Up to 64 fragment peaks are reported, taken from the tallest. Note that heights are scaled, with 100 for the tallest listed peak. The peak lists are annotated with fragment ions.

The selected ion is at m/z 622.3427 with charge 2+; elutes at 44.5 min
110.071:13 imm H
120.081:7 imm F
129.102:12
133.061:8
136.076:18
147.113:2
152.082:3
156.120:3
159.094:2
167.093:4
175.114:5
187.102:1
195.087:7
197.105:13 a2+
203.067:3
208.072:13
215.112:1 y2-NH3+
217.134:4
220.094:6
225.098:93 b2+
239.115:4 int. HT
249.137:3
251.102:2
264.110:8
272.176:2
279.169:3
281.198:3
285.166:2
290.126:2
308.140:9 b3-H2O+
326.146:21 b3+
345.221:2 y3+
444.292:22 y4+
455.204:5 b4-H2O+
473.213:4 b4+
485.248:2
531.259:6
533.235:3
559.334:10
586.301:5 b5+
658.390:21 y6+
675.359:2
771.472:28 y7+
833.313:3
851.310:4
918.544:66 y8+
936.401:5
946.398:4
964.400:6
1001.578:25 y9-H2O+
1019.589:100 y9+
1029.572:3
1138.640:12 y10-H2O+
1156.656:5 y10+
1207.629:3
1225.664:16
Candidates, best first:
1. SHTFLVDVLGR	99%
Chemical formula: C56H90N16O16
Neutral mass: 1242.671 Da
Order not fixed by the main ion series: V6-D7, L9-R11

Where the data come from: Peptides were generated by digestion with trypsin.